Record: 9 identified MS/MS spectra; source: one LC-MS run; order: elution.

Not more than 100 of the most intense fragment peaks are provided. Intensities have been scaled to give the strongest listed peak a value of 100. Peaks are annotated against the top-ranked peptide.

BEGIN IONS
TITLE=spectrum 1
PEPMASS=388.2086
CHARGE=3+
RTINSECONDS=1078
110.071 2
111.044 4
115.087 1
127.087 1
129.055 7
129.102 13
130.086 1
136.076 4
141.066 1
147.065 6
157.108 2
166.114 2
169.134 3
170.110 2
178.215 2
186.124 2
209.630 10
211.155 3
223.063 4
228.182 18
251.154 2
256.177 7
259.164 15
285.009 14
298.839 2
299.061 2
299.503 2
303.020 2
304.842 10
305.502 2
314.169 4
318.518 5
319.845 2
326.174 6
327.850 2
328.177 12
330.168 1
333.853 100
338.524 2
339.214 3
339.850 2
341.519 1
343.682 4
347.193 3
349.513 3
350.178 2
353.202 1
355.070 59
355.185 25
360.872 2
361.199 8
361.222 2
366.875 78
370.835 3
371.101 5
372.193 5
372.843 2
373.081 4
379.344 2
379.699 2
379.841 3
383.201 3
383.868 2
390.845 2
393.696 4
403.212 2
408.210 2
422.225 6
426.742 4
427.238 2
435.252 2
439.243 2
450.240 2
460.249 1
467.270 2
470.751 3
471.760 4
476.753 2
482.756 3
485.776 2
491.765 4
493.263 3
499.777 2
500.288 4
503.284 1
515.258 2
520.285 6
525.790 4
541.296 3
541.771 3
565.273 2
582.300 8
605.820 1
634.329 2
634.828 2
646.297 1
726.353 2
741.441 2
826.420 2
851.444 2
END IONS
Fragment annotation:
361.222: y3 +RSV
259.164: y4^2 +R
256.177: b2 +RV
403.212: b3 +M[Oxidation]
646.297: b5 +QD
372.193: y6-NH3^2
339.214: b3-CH4SO
467.270: b4-CH4SO
582.300: b5-CH4SO
470.751: b7-H2O^2
228.182: a2
366.875: precursor-CH4SO^3
Peptide: RVM[Oxidation]QDRRSV - 90%
Molecular formula: C45H83N19O15S
Calculated mass: 1161.6037 Da
Species: Homo sapiens

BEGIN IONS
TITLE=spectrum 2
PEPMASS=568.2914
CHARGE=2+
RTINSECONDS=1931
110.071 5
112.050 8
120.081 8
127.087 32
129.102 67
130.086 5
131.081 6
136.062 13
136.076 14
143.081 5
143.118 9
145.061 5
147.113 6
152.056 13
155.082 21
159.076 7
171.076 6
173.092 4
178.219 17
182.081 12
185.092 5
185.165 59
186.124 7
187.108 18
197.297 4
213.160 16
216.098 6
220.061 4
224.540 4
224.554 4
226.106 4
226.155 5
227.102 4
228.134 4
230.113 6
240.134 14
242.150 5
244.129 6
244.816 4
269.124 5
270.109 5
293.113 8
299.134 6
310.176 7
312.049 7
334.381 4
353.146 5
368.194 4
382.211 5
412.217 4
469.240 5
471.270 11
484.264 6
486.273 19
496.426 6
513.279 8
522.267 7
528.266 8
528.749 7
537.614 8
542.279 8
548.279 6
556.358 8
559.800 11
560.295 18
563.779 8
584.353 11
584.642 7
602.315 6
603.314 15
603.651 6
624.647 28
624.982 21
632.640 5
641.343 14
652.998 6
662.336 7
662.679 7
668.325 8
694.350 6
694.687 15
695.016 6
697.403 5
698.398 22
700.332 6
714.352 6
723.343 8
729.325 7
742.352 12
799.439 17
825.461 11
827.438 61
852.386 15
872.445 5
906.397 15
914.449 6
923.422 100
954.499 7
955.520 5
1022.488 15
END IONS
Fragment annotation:
182.081: y1 +Y
723.343: y5
852.386: y6 +E
923.422: y7 +A
1022.488: y8 +V
213.160: b2 +IV
697.403: b6
825.461: b7 +Q
954.499: b8 +E
293.113: y2-H2O
906.397: y7-NH3
469.240: b8-NH3^2
185.165: a2
136.076: imm(Y)
Peptide: IVAERQQEY - 99%
Molecular formula: C49H78N14O17
Calculated mass: 1134.5669 Da
Species: Homo sapiens

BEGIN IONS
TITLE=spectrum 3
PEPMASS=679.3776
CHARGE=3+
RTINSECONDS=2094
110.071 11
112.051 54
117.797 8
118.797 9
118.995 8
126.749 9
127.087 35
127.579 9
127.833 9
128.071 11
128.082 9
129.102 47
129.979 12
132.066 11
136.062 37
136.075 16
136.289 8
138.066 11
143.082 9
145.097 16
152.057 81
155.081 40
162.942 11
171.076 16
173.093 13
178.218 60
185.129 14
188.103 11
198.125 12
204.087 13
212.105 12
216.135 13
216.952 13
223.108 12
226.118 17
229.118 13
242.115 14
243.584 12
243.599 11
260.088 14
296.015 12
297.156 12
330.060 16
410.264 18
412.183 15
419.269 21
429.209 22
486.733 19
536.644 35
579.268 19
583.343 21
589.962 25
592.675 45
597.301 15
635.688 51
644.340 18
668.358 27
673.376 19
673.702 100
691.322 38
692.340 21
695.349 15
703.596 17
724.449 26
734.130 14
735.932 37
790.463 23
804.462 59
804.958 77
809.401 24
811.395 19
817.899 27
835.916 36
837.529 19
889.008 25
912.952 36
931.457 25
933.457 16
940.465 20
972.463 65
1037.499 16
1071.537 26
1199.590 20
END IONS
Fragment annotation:
429.209: y4
809.401: y7 +SRH
972.463: y8 +Y
486.733: y8^2
1071.537: y9 +V
1199.590: y10 +Q
724.449: b6
837.529: b7 +I
419.269: b7^2
735.932: b12^2
804.462: b13^2 +H
412.183: y4-NH3
410.264: b7-H2O^2
673.376: precursor-H2O^3
673.702: precursor-NH3^3
110.071: imm(H)
136.075: imm(Y)
804.958: b13^2 M+1
Peptide: IQRTPKIQVYSRHPAEN-[Amidated] - 90%
Molecular formula: C89H146N30O25
Calculated mass: 2035.1075 Da
Species: Homo sapiens

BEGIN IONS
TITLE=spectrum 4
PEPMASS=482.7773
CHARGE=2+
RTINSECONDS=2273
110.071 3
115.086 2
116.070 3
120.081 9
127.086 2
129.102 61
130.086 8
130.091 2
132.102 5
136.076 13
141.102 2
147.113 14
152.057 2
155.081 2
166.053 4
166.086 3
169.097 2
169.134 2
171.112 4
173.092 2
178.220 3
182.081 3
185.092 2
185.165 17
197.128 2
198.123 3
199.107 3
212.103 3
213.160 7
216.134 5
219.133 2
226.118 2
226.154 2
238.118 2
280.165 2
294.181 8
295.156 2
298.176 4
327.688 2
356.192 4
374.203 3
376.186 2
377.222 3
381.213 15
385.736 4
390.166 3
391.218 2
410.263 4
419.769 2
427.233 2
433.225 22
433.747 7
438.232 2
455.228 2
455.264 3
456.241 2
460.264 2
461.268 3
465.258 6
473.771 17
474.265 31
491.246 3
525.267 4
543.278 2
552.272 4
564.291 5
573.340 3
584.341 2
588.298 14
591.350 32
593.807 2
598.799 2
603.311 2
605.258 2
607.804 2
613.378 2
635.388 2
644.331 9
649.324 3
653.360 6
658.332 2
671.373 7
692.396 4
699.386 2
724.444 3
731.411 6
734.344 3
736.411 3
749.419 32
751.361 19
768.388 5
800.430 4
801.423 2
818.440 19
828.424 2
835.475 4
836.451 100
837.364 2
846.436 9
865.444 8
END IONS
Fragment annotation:
147.113: y1 +K
294.181: y2 +F
381.213: y3 +S
591.350: y5 +PL
692.396: y6 +T
749.419: y7 +G
836.451: y8 +S
216.134: b2 +KS
374.203: b4 +GT
584.341: b6 +PL
671.373: b7 +S
818.440: b8 +F
129.102: y1-H2O
130.086: y1-NH3
573.340: y5-H2O
731.411: y7-H2O
198.123: b2-H2O
199.107: b2-NH3
356.192: b4-H2O
653.360: b7-H2O
800.430: b8-H2O
473.771: precursor-H2O^2
474.265: precursor-NH3^2
280.165: int(PLS-H2O)
298.176: int(PLS)
120.081: imm(F)
Peptide: KSGTPLSFK - 99%
Molecular formula: C44H73N11O13
Calculated mass: 963.5389 Da
Species: Homo sapiens

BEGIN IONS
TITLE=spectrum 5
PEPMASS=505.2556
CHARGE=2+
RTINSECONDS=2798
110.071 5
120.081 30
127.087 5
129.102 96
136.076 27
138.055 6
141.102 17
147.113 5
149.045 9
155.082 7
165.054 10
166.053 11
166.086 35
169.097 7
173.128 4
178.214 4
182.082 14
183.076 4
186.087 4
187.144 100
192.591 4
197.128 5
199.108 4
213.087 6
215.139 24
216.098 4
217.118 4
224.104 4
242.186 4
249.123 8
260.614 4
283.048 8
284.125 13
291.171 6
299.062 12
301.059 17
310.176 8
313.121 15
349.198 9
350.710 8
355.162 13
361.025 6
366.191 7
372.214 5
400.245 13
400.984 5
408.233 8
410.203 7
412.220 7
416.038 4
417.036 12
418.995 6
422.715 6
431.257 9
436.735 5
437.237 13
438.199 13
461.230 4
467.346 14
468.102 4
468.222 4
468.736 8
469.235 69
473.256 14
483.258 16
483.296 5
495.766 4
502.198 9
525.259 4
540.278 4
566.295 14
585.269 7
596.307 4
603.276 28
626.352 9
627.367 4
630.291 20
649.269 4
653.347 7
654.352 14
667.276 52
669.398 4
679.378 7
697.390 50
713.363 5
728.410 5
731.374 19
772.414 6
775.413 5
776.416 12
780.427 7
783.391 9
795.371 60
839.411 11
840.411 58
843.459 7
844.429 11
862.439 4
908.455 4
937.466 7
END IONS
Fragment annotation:
166.086: y1 +F
313.121: y2 +M[Oxidation]
667.276: y6
795.371: y7 +K
908.455: y8 +L
215.139: b2 +TL
626.352: b6
697.390: b7 +A
349.198: b7^2
844.429: b8 +M[Oxidation]
422.715: b8^2
249.123: y2-CH4SO
603.276: y6-CH4SO
649.269: y6-H2O
731.374: y7-CH4SO
197.128: b2-H2O
679.378: b7-H2O
780.427: b8-CH4SO
187.144: a2
669.398: a7
473.256: precursor-CH4SO^2
284.125: int(PGE)
355.162: int(PGEA)
412.220: int(KPGE)
502.198: int(PGEAM[Oxidation])
120.081: imm(F)
Peptide: TLKPGEAM[Oxidation]F - 99%
Molecular formula: C45H72N10O14S
Calculated mass: 1008.4950 Da
Species: Homo sapiens

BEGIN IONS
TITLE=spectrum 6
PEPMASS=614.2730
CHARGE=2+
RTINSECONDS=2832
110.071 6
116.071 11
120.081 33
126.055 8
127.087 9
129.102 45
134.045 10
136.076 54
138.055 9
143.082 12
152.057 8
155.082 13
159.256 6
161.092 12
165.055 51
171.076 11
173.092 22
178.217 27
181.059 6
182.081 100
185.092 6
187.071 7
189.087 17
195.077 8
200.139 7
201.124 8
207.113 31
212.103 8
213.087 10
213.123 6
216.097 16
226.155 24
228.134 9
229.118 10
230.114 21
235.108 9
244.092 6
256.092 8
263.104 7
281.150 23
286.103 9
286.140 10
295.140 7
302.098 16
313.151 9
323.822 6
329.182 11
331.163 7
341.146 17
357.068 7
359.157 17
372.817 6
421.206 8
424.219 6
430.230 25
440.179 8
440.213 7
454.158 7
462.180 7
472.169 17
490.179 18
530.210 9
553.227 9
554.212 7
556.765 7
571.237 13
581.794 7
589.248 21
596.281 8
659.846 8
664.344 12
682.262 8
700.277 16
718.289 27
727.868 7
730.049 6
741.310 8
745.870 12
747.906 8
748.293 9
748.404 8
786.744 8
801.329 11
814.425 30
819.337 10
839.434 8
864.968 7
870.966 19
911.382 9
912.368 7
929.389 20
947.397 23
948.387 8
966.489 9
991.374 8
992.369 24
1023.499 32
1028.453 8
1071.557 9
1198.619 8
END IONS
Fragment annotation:
182.081: y1 +Y
281.150: y2 +V
189.087: b2 +ST
490.179: b5 +DGE
589.248: b6 +V
718.289: b7 +E
819.337: b8 +T
947.397: b9 +Q
171.076: b2-H2O
286.103: b3-H2O
472.169: b5-H2O
571.237: b6-H2O
700.277: b7-H2O
801.329: b8-H2O
929.389: b9-H2O
1028.453: b10-H2O
161.092: a2
462.180: a5
286.140: int(GEV)
302.098: int(DGE)
329.182: int(TQV)
341.146: int(ETQ-H2O)
359.157: int(ETQ)
136.076: imm(Y)
Peptide: STDGEVETQVY - 99%
Molecular formula: C51H78N12O23
Calculated mass: 1226.5303 Da
Species: Homo sapiens

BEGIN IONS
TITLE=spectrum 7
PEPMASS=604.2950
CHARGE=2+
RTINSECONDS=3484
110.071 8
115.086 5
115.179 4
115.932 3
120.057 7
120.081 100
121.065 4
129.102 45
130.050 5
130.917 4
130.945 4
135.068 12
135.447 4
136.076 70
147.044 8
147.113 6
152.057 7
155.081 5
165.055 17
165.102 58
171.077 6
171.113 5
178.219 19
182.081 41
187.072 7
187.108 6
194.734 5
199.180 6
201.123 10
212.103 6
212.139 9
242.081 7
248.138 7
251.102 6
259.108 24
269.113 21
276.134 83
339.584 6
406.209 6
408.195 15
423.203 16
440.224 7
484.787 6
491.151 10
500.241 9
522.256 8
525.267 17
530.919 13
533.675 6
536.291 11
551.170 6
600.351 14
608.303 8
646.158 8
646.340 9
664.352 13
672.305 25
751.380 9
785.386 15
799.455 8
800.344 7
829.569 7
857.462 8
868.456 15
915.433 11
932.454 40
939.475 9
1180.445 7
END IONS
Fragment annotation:
182.081: y1 +Y
269.113: y2 +S
525.267: y4 +KQ
672.305: y5 +M[Oxidation]
785.386: y6 +I
932.454: y7 +F
276.134: b2 +FQ
423.203: b3 +F
536.291: b4 +I
406.209: b6^2 +M[Oxidation]K
939.475: b7 +Q
251.102: y2-H2O
608.303: y5-CH4SO
868.456: y7-CH4SO
915.433: y7-NH3
259.108: b2-NH3
248.138: a2
408.195: int(FIM[Oxidation])
120.081: imm(F)
136.076: imm(Y)
Peptide: FQFIM[Oxidation]KQSY - 99%
Molecular formula: C57H82N12O15S
Calculated mass: 1206.5743 Da
Species: Homo sapiens

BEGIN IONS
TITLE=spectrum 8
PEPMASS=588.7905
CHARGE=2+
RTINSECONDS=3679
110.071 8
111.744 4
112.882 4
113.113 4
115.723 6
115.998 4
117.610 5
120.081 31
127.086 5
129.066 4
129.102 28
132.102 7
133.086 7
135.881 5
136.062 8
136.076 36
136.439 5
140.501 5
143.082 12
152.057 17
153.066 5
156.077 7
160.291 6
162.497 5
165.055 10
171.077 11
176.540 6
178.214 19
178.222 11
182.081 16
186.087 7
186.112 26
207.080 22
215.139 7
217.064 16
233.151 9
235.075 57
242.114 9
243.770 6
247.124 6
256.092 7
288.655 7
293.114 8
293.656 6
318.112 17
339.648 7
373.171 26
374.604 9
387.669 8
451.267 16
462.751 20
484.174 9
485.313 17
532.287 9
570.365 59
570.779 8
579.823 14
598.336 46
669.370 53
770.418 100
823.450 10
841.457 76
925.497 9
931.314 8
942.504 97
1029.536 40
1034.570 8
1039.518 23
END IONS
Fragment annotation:
132.102: y1 +L
451.267: y3 +YR
598.336: y4 +F
669.370: y5 +A
770.418: y6 +T
841.457: y7 +A
942.504: y8 +T
1029.536: y9 +S
235.075: b2 +M[Oxidation]S
823.450: y7-H2O
462.751: y8-H2O^2
171.077: b2-CH4SO
217.064: b2-H2O
318.112: b3-H2O
207.080: a2
120.081: imm(F)
136.076: imm(Y)
Peptide: M[Oxidation]STATAFYRL - 99%
Molecular formula: C52H81N13O16S
Calculated mass: 1175.5645 Da
Species: Homo sapiens

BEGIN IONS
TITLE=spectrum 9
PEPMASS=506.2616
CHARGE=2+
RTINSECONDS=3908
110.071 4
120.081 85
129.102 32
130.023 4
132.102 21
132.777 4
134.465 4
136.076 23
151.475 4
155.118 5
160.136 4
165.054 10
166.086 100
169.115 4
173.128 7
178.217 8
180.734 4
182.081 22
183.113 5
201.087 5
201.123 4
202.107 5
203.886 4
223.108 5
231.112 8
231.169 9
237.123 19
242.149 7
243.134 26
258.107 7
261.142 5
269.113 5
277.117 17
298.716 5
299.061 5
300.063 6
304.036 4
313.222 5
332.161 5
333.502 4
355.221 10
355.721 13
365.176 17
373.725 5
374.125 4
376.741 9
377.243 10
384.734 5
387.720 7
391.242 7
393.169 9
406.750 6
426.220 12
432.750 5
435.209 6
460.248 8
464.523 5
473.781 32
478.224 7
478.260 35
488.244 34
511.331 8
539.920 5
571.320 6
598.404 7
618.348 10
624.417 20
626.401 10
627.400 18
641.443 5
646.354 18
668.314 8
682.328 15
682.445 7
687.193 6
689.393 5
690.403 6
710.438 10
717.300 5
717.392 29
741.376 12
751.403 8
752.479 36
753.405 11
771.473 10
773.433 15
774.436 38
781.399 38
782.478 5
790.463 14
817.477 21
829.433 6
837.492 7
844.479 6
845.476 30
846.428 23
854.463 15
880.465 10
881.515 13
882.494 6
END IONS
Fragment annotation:
166.086: y1 +F
313.222: b3 +KLA
646.354: b6 +EFG
717.392: b7 +A
846.428: b8 +E
277.117: y2-H2O
571.320: b5-H2O
689.393: a7
258.107: int(GAE)
120.081: imm(F)
Peptide: KLAEFGAEF - 90%
Molecular formula: C48H70N10O14
Calculated mass: 1010.5073 Da
Species: Homo sapiens

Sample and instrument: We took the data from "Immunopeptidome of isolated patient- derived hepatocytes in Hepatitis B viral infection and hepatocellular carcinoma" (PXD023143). Species: Homo sapiens. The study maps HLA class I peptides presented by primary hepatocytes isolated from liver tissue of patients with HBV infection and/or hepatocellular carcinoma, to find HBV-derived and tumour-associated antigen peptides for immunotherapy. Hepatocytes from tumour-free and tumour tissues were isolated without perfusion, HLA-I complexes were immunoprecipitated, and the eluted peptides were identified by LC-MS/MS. Enzyme: none (no digestion step). Note that the data were acquired on Orbitrap Fusion Lumos with HCD fragmentation.